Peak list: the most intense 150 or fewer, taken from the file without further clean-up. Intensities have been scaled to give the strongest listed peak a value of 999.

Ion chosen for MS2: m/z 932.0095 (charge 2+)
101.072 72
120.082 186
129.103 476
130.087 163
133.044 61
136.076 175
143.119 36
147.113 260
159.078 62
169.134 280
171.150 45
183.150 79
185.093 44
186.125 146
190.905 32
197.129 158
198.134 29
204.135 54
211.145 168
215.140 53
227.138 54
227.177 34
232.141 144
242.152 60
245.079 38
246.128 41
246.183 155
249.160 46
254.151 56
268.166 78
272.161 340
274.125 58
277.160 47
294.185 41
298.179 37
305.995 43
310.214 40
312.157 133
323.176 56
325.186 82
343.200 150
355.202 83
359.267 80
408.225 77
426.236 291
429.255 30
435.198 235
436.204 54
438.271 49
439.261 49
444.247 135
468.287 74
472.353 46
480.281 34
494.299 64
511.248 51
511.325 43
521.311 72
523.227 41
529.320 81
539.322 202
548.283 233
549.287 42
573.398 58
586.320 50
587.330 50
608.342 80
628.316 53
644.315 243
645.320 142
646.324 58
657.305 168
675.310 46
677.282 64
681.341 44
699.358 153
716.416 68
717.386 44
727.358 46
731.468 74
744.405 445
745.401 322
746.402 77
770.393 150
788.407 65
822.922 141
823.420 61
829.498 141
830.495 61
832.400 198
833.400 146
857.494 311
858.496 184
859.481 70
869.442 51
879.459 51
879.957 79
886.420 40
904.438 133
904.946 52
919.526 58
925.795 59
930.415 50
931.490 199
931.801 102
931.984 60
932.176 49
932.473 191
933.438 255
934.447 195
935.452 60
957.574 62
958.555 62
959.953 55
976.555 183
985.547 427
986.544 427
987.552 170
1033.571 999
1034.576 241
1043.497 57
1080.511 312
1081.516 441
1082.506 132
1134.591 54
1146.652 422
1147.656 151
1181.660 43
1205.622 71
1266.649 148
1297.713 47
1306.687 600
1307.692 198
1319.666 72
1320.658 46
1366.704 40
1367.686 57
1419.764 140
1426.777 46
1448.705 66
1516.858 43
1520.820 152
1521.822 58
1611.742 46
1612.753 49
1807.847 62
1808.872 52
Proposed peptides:
1. TGLATLC[Carbamidomethyl]IGGGMGTTLIVK: 99%
Elemental formula: C80H143N21O25S2
Theoretical neutral mass: 1862.0005 Da
Mass error: +2.1 ppm
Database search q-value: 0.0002
Source protein: Acetyl-CoA acetyltransferase (thlA, Q18AR0)
Species: Clostridioides difficile
Neutral mass: 1862.004 Da
Stretches of unproven order: T1-G2, G11-M12, G13-T14
Marked peaks: y1-H2O+ at 129.103 | y1-NH3+ at 130.087 | imm(C(cam)) at 133.044 | y1+ at 147.113 | b2+ at 159.078 | internal GLA at 242.152 | y2+ at 246.183 | b3-H2O+ at 254.151 | b3+ at 272.161 | b4-H2O+ at 325.186 | b4+ at 343.200 | y3+ at 359.267 | b5-H2O+ at 426.236 | b5+ at 444.247 | y4+ at 472.353 | b6-H2O+ at 539.322 | y5+ at 573.398 | b7-H2O+ at 699.358 | y7+ at 731.468 | y9+ at 919.526 | y10-H2O+ at 958.555 | y10+ at 976.555 | y11+ at 1033.571 | y11+ isotope at 1034.576 | y12+ at 1146.652 | y12+ isotope at 1147.656 | y13+ at 1306.687 | y13+ isotope at 1307.692 | y14+ at 1419.764 | y15+ at 1520.820 | y15+ isotope at 1521.822

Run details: Sample organism: Clostridioides difficile 630. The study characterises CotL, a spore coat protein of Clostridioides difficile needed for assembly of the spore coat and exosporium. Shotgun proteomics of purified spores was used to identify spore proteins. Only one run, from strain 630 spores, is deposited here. The sample: strain: 630; material: spores; extract: total spore proteins, urea 8 M. Proteins were digested with trypsin. Setup: Q Exactive HF, HCD.